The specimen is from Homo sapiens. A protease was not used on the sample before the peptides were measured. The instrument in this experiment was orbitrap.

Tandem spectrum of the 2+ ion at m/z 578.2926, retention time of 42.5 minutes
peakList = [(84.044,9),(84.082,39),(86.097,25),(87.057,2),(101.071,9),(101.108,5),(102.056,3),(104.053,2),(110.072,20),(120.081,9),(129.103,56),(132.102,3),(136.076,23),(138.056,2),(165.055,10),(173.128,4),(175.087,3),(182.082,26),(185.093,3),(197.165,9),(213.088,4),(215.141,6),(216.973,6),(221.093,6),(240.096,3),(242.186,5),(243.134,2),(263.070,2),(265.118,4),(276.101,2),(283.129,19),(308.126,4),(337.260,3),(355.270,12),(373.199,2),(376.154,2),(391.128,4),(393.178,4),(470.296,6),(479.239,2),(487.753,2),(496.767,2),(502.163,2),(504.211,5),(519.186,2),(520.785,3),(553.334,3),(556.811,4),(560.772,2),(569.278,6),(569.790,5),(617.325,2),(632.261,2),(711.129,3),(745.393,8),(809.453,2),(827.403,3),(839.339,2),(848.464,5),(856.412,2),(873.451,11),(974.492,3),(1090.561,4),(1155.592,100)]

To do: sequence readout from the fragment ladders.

The precursor at m/z 578.2926 with charge 2+ has a neutral mass of 1154.571 Da.

b ions read from the N-terminal end; the starting point is a proton (1.007):
b2 242.186: +241.179 = possibly K + L/I (order not shown)
b3 355.270: +113.084 = L/I
b4 470.296: +115.026 = D
b5 617.325: +147.029 = M(+15.99)
b6 745.393: +128.068 = Q
b7 873.451: +128.058 = Q
b8 974.492: +101.041 = T
Difference between MH+ less water and the last b ion: 163.08 = Y

What the steps support is <241.179>LDM(+15.99)QQTY; they leave the rest open. Read L as L or I.

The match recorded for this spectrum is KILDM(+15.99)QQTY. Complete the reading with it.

241.179 Da is KI, whose residues add up to 241.179.
Peptide mass: 1154.564 Da (calculated).

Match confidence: very high
Annotation:
| m/z | ion |
|---|---|
| 84.044 | imm(Q-17) |
| 84.082 | imm(K-17) |
| 86.097 | imm(L/I) |
| 101.071 | imm(Q) |
| 101.108 | a1 |
| 104.053 | imm(M) |
| 136.076 | imm(Y) |
| 182.082 | y1 |
| 242.186 | b2 |
| 265.118 | y2-18 |
| 283.129 | y2 |
| 337.260 | b3-18 |
| 355.270 | b3 |
| 373.199 | b6(2+) |
| 376.154 | int. LDM(+15.99) |
| 391.128 | int. DM(+15.99)Q |
| 393.178 | y3-18 |
| 470.296 | b4 |
| 479.239 | b8-17(2+) |
| 487.753 | b8(2+) |
| 504.211 | int. LDM(+15.99)Q |
| 519.186 | int. DM(+15.99)QQ |
| 553.334 | b5-64 |
| 569.278 | parent-18(2+) |
| 617.325 | b5 |
| 745.393 | b6 |
| 809.453 | b7-64 |
| 856.412 | b7-17 |
| 873.451 | b7 |
| 974.492 | b8 |